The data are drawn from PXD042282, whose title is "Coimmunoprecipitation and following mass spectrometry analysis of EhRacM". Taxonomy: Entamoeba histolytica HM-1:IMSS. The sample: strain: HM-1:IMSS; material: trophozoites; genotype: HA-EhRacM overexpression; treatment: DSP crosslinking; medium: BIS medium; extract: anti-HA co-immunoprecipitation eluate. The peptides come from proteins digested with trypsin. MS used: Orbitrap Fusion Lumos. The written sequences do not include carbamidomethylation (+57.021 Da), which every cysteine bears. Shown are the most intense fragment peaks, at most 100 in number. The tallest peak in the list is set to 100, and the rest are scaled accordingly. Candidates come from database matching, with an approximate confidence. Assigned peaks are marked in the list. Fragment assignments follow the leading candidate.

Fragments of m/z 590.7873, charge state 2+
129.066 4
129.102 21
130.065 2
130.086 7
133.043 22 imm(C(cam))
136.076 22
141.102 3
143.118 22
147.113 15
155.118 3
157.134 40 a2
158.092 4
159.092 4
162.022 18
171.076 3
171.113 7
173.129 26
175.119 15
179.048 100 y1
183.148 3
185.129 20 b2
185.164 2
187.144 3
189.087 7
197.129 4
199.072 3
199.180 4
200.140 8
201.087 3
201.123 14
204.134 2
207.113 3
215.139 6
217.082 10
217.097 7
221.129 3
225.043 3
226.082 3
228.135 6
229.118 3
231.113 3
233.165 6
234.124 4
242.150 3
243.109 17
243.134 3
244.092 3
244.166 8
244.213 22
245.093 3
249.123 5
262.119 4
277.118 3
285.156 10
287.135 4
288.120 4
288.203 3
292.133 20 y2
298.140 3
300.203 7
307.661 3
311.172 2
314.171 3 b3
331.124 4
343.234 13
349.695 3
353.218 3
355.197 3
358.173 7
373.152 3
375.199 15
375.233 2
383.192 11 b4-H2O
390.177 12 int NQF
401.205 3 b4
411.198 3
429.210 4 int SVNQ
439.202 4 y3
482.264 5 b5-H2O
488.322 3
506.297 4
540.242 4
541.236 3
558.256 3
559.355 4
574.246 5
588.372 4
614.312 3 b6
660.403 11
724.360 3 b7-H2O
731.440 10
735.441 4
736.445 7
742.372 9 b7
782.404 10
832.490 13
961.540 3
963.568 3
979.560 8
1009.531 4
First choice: AIESVNQFLC (prob. 99%)
Chemical formula: C51H81N13O17S
Monoisotopic mass: 1179.5594 Da
Mass error: +0.5 ppm
Explained intensity: 32%
Bonds covered: 7 of 9
Source protein: HEAT repeat domain containing protein (EHI_124870, C4M981)
Neutral mass: 1179.560 Da
Order taken from the database: A1-I2, V5-N6
Probably mixed in: SLFTATAISLR (2+, m/z 590.34): y1 (175.119) | b2 (201.123) | y2 (288.203) | y3 (375.233) | y4 (488.322) | y5 (559.355) | y6 (660.403) | y7 (731.440) | y8 (832.490) | y9 (979.560)